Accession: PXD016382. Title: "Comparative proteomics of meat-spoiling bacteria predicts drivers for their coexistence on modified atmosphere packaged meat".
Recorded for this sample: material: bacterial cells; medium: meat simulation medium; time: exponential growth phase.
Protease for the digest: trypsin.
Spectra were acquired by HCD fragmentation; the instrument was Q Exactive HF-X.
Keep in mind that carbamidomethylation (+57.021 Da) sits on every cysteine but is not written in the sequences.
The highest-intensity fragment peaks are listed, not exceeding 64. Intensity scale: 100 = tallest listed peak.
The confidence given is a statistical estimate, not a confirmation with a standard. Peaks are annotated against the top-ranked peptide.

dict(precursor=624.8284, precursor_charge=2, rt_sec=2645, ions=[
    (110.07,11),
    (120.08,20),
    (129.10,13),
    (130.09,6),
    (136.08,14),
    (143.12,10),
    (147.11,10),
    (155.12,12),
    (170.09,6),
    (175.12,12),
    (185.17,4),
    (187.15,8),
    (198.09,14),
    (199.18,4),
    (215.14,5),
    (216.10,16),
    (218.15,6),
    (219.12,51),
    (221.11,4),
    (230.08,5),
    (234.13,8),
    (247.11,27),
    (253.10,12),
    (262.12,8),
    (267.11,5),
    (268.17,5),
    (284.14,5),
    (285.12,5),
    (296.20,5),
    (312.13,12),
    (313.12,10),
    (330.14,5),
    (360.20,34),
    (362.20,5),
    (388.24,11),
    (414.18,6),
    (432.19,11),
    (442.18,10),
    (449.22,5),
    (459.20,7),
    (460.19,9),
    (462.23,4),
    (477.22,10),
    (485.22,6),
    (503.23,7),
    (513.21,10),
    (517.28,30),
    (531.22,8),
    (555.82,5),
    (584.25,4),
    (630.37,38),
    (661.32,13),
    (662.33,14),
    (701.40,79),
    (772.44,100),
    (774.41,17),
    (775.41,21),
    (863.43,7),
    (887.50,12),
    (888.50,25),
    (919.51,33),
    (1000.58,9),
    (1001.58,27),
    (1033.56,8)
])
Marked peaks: immonium F (120.08) | y1+ (175.12) | b3-H2O+ (198.09) | b3+ (216.10) | internal NF-CO (234.13) | internal NF (262.12) | b4-H2O+ (312.13) | b4-NH3+ (313.12) | b4+ (330.14) | y3+ (388.24) | a5+ (449.22) | b5-H2O+ (459.20) | b5-NH3+ (460.19) | b5+ (477.22) | y4+ (517.28) | b6-NH3+ (531.22) | y5+ (630.37) | y6+ (701.40) | y7+ (772.44) | y8+ (919.51) | y9+ (1033.56)
Peptide: GGTNFAAIENVR (prob. 99%)
Modified residues: none
Monoisotopic mass: 1247.6258 Da
Explained intensity: 48%
Cleavages seen: 8 of 11
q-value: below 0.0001
Source protein: Isopentenyl-diphosphate delta-isomerase (fni, A0AAW8R5I6)
Protein positions: 212-223
Precursor neutral mass: 1247.642 Da
Residues the ladder does not order: G1-T3, N10-V11
Probably mixed in: M(+15.99)VLILAQDEAK (2+, m/z 623.85): y1+ (147.11) | y2+ (218.15) | b2+ (247.11) | b3+ (360.20) | y4+ (462.23) | y6+ (661.32) | y7+ (774.41) | y8+ (887.50) | y9+ (1000.58)